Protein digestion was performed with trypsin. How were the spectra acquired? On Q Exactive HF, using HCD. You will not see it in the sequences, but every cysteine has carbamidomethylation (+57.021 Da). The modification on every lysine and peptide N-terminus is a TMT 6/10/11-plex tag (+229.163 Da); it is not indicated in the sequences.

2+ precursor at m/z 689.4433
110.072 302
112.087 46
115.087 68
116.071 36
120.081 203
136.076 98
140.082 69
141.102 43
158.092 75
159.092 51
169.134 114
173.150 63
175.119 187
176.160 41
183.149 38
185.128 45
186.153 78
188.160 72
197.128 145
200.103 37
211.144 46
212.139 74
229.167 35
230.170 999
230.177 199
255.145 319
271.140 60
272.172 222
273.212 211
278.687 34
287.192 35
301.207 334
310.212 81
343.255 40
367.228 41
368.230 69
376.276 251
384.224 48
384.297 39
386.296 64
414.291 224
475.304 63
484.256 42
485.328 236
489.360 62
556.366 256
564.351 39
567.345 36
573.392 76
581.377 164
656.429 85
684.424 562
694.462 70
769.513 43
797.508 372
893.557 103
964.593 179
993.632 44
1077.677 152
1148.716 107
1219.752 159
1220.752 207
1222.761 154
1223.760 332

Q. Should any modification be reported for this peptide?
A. No reportable modification.

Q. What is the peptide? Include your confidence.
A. ALAAQLPVLPR (prob. 0.99)

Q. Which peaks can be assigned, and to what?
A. [(175.119, "y1"), (272.172, "y2"), (581.377, "y5"), (694.462, "y6"), (893.557, "y8"), (964.593, "y9"), (1077.677, "y10"), (301.207, "b1"), (414.291, "b2"), (485.328, "b3"), (556.366, "b4"), (684.424, "b5"), (797.508, "b6"), (993.632, "b8"), (158.092, "y1-NH3"), (255.145, "y2-NH3"), (368.230, "y3-NH3"), (564.351, "y5-NH3"), (273.212, "a1"), (386.296, "a2"), (656.429, "a5"), (769.513, "a6"), (169.134, "int(PV-CO)"), (183.149, "int(LP-CO)"), (185.128, "int(LA)"), (197.128, "int(PV)"), (200.103, "int(AQ)"), (211.144, "int(LP)"), (271.140, "int(AAQ)"), (310.212, "int(LPV)"), (384.224, "int(LAAQ)"), (112.087, "imm(R-NH3)"), (230.170, "tag ion")]

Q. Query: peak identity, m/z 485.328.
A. m/z 485.328 represents b3, namely the first 3 residues (ALA), charge 1+.

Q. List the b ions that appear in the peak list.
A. b1, b2, b3, b4, b5, b6 and b8.

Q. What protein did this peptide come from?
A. Oxaloacetate tautomerase FAHD2A, mitochondrial (FAHD2A, Q96GK7), residues 83 to 93.

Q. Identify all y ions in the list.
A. y1, y2, y5, y6, y8, y9 and y10.